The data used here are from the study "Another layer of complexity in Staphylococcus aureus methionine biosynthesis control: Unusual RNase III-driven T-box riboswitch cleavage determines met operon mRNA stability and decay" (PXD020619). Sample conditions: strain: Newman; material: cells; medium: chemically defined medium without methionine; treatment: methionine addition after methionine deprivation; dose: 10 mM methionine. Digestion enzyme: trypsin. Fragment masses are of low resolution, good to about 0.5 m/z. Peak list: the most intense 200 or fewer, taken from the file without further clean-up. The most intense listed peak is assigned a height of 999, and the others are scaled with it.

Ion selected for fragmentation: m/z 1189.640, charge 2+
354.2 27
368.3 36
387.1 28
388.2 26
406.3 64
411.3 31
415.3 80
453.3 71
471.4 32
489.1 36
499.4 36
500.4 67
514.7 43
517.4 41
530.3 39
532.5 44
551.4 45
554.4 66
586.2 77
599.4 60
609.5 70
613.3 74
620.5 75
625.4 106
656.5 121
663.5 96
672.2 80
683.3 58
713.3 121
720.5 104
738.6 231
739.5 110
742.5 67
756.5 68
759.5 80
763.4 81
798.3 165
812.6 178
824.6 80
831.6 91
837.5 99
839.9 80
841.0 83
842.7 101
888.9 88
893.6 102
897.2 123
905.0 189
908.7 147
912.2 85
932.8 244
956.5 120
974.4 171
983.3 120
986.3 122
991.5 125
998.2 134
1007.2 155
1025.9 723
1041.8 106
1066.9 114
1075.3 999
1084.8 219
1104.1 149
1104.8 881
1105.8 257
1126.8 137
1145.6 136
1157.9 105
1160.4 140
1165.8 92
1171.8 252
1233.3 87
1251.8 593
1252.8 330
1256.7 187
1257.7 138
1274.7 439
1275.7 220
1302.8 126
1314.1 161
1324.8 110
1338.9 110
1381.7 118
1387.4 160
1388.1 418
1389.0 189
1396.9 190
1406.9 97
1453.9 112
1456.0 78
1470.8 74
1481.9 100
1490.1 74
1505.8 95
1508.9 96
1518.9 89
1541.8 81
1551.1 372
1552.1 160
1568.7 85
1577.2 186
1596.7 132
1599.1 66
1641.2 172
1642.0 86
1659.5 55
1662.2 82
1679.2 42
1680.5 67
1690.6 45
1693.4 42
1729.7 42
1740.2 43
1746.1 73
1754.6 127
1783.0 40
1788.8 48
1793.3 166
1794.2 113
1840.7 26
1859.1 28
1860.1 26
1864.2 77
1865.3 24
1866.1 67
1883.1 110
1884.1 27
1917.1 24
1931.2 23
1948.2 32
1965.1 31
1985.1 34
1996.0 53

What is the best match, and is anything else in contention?
NDVWANQYK(+8.01)FPVAVIEEVLK(+8.01) (almost certain, 99%)

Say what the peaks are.
b5 586.2, y5 625.4, b6-NH3 683.3, y6-H2O 720.5, y6 738.6, y6 13C 739.5, y7 837.5, y15^2+ 897.2, y8 908.7, y16^2+ 932.8, b8-NH3 974.4, b8 991.5, y17^2+ 1025.9, y18^2+ 1075.3, y10 1104.8, y10 13C 1105.8, y11 1251.8, y11 13C 1252.8, b10-H2O 1256.7, b10 1274.7, b10 13C 1275.7, y12 1388.1, y12 13C 1389.0, b12-NH3 1453.9, b12 1470.8, b13 1541.8, y13 1551.1, y13 13C 1552.1, y14 1679.2, y15 1793.3, y15 13C 1794.2, y16 1864.2, y16 13C 1865.3, b16-NH3 1866.1, b16 1883.1, b16 13C 1884.1

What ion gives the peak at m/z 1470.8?
It is b12 at m/z 1470.8: the first 12 residues (NDVWANQYKFPV), charge 1+.